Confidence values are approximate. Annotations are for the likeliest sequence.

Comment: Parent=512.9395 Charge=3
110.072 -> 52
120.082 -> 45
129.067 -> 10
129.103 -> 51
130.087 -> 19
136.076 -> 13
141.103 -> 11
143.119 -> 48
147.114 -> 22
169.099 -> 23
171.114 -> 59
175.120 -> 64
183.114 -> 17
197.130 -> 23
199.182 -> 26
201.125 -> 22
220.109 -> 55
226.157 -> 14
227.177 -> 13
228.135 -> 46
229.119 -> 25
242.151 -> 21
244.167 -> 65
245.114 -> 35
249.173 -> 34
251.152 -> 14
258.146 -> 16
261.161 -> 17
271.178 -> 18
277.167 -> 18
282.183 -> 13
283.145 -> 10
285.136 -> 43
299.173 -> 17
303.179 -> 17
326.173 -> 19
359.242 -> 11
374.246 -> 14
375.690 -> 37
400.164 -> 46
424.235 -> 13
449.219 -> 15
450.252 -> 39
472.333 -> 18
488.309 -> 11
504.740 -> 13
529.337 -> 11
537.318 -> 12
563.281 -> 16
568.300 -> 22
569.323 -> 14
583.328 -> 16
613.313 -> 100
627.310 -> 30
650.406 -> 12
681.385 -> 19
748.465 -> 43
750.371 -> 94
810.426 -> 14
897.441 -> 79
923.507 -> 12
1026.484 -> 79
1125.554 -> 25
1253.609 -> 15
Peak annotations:
y1 175.12
y2 303.18
y3 450.25
y4 613.31
y5 750.37
y5^2+ 375.69
y6 897.44
y7 1026.48
y8 1125.55
y8^2+ 563.28
y10 1253.61
y10^2+ 627.31
b2 171.11
y7-H2O^2+ 504.74
a2 143.12
internal GA 129.07
internal VE-CO 201.13
internal GLG 228.14
internal VE 229.12
internal LGA 242.15
internal FH 285.14
internal GLGA 299.17
imm H 110.07
imm F 120.08
imm Y 136.08
Candidates:
  LGLGAVEFHYFQR (almost certain, 99%)
Theoretical neutral mass: 1535.7885 Da | Intensity explained: 55% | Precursor neutral mass: 1535.797 Da | Residues the ladder does not order: L1-G2, G4-A5

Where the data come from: The sample was taken from Homo sapiens. Fragment ions were generated by HCD.